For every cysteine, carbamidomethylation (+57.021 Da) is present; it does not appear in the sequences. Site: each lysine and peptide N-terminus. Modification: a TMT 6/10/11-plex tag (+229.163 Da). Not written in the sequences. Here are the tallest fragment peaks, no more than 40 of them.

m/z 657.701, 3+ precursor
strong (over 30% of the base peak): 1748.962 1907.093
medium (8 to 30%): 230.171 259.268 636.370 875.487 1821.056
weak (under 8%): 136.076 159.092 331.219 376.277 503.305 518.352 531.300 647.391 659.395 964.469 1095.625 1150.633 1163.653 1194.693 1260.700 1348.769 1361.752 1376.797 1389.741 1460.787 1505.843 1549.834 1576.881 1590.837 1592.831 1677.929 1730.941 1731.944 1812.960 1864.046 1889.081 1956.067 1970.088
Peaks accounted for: whole tag 230.171 | b1 331.219 | y1 376.277 | a3 503.305 | y3 518.352 | b3 531.300 | parent-CH4SO³⁺ 636.370 | y4 647.391 | y8 1095.625 | y9 1194.693 | b10-CH4SO 1260.700 | y11-CH4SO 1376.797 | b11-CH4SO 1389.741 | b12-CH4SO 1460.787 | y12-CH4SO 1505.843 | y13-CH4SO 1576.881
Potential peptides:
#1 TAEM[Oxidation]VVAIIEEAAK with a sodium ion in place of a proton (+21.982 Da); the site is not settled	possible

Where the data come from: This sample is of Bacillus subtilis PY79 origin. Conditions of this sample: strain: PY79; material: mature spores; extract: high pH reversed-phase peptide fraction; fraction: 4. The proteins had been digested by trypsin. Instrument: Orbitrap Fusion.